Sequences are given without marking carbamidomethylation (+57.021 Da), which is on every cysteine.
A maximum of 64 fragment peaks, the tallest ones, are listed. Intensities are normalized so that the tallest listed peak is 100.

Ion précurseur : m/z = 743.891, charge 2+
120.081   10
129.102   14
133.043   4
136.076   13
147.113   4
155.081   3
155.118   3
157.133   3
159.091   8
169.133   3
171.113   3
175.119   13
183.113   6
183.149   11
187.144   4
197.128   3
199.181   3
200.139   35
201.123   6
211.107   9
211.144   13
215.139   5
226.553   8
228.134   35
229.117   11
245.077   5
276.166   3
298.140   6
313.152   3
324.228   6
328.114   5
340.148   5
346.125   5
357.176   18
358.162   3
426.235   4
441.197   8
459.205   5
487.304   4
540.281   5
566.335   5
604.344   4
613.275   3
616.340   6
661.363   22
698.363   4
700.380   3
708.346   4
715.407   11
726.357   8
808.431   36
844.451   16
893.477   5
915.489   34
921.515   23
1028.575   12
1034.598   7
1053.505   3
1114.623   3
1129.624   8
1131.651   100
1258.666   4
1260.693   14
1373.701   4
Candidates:
#1 IDETLAEVEQALR (prob. 0.99)
Calculated mass: 1485.7675 Da
Protein: CRISPR-associated protein, Cmr1 family (Ferpe_1537, H9UDL2)
Precursor neutral mass: 1485.767 Da
Residues whose order the peaks leave open: Q10-L12
Interpreted peaks: 175.119 is y1, 487.304 is y4, 616.340 is y5, 715.407 is y6, 844.451 is y7, 915.489 is y8, 1028.575 is y9, 1129.624 is y10, 1258.666 is y11, 1373.701 is y12, 229.117 is b2, 358.162 is b3, 459.205 is b4, 211.107 is b2-H2O, 340.148 is b3-H2O, 441.197 is b4-H2O, 201.123 is a2, 328.114 is int DET-H2O, 346.125 is int DET
Probably mixed in: NLEPLLFGSQITR, charge 2, m/z 744.41; its peaks: 228.134 is b2, 276.166 is y2, 357.176 is b3, 604.344 is y5, 661.363 is y6, 808.431 is y7, 921.515 is y8, 1034.598 is y9, 1131.651 is y10, 1260.693 is y11

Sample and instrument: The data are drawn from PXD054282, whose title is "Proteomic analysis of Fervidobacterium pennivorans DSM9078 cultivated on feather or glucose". In terms of species, the sample is from Fervidobacterium pennivorans DSM 9078. The sample: strain: DSM 9078; genome: CP003260. Peptides were generated by digestion with trypsin. Spectrometer: Orbitrap Exploris 480.